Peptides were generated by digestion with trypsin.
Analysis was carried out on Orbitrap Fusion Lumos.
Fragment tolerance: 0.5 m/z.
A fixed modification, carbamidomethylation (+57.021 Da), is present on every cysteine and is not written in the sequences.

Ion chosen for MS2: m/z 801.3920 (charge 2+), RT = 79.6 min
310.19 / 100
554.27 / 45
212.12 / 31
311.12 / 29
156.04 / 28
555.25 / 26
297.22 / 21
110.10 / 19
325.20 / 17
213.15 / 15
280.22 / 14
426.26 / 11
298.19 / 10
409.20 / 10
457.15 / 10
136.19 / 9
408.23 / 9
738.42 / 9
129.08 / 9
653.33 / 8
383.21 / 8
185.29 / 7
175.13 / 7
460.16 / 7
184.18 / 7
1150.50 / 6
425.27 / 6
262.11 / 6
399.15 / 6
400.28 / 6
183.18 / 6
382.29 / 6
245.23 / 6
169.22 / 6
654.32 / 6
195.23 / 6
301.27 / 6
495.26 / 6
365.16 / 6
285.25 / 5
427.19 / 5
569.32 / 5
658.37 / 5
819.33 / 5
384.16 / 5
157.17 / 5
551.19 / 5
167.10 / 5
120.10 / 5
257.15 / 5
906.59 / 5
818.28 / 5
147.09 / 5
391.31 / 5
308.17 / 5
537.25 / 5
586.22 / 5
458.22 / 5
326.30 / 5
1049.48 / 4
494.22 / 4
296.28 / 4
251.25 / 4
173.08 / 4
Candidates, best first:
* [Delta:H(2)C(2)]-QGITCYSLVPFPGH, probability 0.85
Modified residues: an acetaldehyde adduct on the N-terminus | Error: -0.8 ppm | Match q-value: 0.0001 | Order taken from the database: Q1-G2, Y6-L8
Peak labels: 310.19 is y3 | 554.27 is y5 | 212.12 is b2 | 156.04 is y1 | 297.22 is a3 | 110.10 is imm(H) | 325.20 is b3 | 213.15 is y2 | 426.26 is b4 | 409.20 is b4-NH3 | 457.15 is y4 | 136.19 is imm(Y) | 408.23 is b4-H2O | 653.33 is y6 | 184.18 is a2 | 569.32 is b5-NH3 | 819.33 is b7-NH3 | 120.10 is imm(F) | 818.28 is b7-H2O | 308.17 is b3-NH3 | 537.25 is y5-NH3 | 586.22 is b5